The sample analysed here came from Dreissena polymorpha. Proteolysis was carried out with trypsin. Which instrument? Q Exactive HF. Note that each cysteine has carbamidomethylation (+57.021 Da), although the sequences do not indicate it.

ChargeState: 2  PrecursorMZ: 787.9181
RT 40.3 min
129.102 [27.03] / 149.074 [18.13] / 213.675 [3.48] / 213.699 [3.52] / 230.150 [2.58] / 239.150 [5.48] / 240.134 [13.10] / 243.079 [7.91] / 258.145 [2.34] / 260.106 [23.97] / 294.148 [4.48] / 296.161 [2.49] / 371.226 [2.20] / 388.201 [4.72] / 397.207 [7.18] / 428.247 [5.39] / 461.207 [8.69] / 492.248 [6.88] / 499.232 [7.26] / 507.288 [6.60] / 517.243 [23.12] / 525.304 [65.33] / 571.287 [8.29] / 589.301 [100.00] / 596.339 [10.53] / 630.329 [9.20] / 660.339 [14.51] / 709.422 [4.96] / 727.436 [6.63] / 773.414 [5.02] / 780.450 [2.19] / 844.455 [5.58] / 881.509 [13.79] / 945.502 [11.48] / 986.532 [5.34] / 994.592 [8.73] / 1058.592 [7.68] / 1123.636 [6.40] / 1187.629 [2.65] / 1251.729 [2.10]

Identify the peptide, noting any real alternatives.
1. MQKEITALAPPTM(+15.99)K - 0.99

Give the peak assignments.
y1-H2O (129.102), y2-CH4SO (230.150), internal KE-H2O (240.134), b2-NH3 (243.079), internal KE (258.145), b2 (260.106), y2 (294.148), internal PPT (296.161), internal KEI (371.226), b3 (388.201), y4-CH4SO (428.247), y4 (492.248), b4-H2O (499.232), b4 (517.243), y5-CH4SO (525.304), y5-H2O (571.287), y5 (589.301), y6-CH4SO (596.339), b5 (630.329), y6 (660.339), y7-CH4SO (709.422), y7 (773.414), y8 (844.455), y9-CH4SO (881.509), y9 (945.502), b9 (986.532), y10-CH4SO (994.592), y10 (1058.592), y11-CH4SO (1123.636), y11 (1187.629), y12-CH4SO (1251.729)

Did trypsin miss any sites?
Missed cleavage count: 1; located after K3.

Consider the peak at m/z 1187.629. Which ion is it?
m/z 1187.629 is labelled y11, which refers to the last 11 residues (EITALAPPTMK), charge 1+.